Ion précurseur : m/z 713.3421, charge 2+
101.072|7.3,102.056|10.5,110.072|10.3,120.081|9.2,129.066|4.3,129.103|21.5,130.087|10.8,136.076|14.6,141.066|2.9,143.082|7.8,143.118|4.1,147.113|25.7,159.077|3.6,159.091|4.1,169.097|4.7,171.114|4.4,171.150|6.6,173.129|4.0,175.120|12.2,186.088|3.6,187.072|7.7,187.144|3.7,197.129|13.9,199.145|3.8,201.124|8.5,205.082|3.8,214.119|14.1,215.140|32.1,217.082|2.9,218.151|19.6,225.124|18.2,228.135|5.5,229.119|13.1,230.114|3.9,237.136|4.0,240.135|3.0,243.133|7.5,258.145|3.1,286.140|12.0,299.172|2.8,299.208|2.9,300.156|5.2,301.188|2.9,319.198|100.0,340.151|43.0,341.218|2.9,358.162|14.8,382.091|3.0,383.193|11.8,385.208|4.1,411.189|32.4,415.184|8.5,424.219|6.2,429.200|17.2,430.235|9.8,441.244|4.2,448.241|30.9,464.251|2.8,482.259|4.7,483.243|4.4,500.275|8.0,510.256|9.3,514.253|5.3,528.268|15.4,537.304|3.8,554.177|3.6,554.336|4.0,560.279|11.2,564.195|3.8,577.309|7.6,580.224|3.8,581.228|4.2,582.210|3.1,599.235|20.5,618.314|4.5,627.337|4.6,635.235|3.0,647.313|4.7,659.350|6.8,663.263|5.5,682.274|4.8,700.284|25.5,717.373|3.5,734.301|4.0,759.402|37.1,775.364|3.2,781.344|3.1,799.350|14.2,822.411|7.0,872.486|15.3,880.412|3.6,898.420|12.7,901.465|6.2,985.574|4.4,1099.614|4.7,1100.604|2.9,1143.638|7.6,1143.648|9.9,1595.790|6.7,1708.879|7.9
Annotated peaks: 102.056 (a1); 129.103 (y1-H2O); 130.087 (y1-NH3); 143.118 (int(AV-CO)); 147.113 (y1); 159.077 (int(DA-CO)); 171.114 (int(AV)); 171.150 (int(VV-CO)); 187.072 (int(DA)); 199.145 (int(VV)); 201.124 (y2-NH3); 215.140 (a2); 218.151 (y2); 225.124 (b2-H2O); 229.119 (int(LD)); 243.133 (b2); 286.140 (int(DAV)); 300.156 (int(LDA)); 301.188 (y3-H2O); 319.198 (y3); 340.151 (b3-H2O); 358.162 (b3); 382.091 (int(TC(triox)E)); 385.208 (int(DAVV)); 411.189 (b4-H2O); 429.200 (b4); 430.235 (y4-H2O); 448.241 (y4); 500.275 (a5); 510.256 (b5-H2O); 528.268 (b5); 581.228 (y5-H2O); 582.210 (y5-NH3); 599.235 (y5); 627.337 (b6); 682.274 (y6-H2O); 700.284 (y6); 781.344 (y7-H2O); 799.350 (y7); 880.412 (y8-H2O); 898.420 (y8)
Leading candidate: ELDAVVVTC(triox)ETAK
Match confidence: 90%
Error: -0.6 ppm
Intensity explained: 61%
Bonds covered: 11 of 12
Source protein: Sodium stibogluconate resistance protein (Tb07.27E10.660, Q57ZF5)
Residues: 248-260
Taxon: Trypanosoma brucei
Neutral mass: 1424.670 Da
Residues the ladder does not order: E1-L2

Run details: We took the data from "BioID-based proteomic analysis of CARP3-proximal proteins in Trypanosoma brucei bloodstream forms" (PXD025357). In terms of species, the sample is from Trypanosoma brucei. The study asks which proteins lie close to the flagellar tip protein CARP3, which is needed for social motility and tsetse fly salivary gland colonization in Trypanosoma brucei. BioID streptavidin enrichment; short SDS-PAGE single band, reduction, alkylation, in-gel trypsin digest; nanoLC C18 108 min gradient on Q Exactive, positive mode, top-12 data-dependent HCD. Conditions of this sample: material: cells; time: bloodstream form. Protein cleavage by trypsin. Measured on Q Exactive. Fragment peaks have been charge-reduced to 1+ wherever their charge could be determined.